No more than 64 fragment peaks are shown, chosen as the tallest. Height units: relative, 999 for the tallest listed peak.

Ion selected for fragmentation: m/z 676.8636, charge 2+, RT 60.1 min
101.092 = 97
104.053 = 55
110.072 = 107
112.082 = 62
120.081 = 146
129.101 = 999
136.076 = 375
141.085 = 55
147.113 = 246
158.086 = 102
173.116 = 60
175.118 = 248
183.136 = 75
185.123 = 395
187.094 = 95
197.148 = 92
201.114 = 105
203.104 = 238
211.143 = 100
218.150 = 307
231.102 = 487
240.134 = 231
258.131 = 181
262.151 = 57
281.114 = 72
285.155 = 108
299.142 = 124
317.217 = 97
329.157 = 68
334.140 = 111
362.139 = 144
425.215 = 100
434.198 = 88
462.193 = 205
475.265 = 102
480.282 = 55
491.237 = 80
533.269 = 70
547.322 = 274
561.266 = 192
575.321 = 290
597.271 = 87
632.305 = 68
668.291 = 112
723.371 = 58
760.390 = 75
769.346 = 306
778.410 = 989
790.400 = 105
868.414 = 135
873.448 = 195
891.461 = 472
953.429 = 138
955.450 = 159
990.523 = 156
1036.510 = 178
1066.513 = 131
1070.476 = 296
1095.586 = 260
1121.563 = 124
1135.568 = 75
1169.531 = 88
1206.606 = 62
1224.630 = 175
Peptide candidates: {"KEGFIPSNYVAK": 0.99}
Mods: none | Share of listed intensity explained: 46%
Marked peaks:
101.092 = 97 ?
104.053 = 55 ?
110.072 = 107 ?
112.082 = 62 ?
120.081 = 146 F immonium
129.101 = 999 y1-H2O
136.076 = 375 Y immonium
141.085 = 55 ?
147.113 = 246 y1
158.086 = 102 ?
173.116 = 60 ?
175.118 = 248 ?
183.136 = 75 ?
185.123 = 395 ?
187.094 = 95 ?
197.148 = 92 ?
201.114 = 105 ?
203.104 = 238 ?
211.143 = 100 ?
218.150 = 307 y2
231.102 = 487 ?
240.134 = 231 b2-H2O
258.131 = 181 ?
262.151 = 57 ?
281.114 = 72 ?
285.155 = 108 ?
299.142 = 124 ?
317.217 = 97 y3
329.157 = 68 ?
334.140 = 111 int EGF
362.139 = 144 ?
425.215 = 100 ?
434.198 = 88 ?
462.193 = 205 ?
475.265 = 102 ?
480.282 = 55 y4
491.237 = 80 ?
533.269 = 70 ?
547.322 = 274 a5
561.266 = 192 int PSNYV
575.321 = 290 b5
597.271 = 87 ?
632.305 = 68 int PSNYVA
668.291 = 112 ?
723.371 = 58 ?
760.390 = 75 ?
769.346 = 306 ?
778.410 = 989 y7
790.400 = 105 ?
868.414 = 135 ?
873.448 = 195 b8
891.461 = 472 ?
953.429 = 138 ?
955.450 = 159 ?
990.523 = 156 ?
1036.510 = 178 b9
1066.513 = 131 ?
1070.476 = 296 ?
1095.586 = 260 y10
1121.563 = 124 ?
1135.568 = 75 b10
1169.531 = 88 ?
1206.606 = 62 b11
1224.630 = 175 y11

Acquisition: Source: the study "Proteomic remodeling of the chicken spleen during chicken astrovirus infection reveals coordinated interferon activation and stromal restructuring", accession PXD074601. Sampled organism(s): Gallus gallus. Sample details: strain: specific-pathogen-free White Leghorn; material: spleen; time: 4 days post-infection. The sample was digested using trypsin. Acquisition was done on Q Exactive.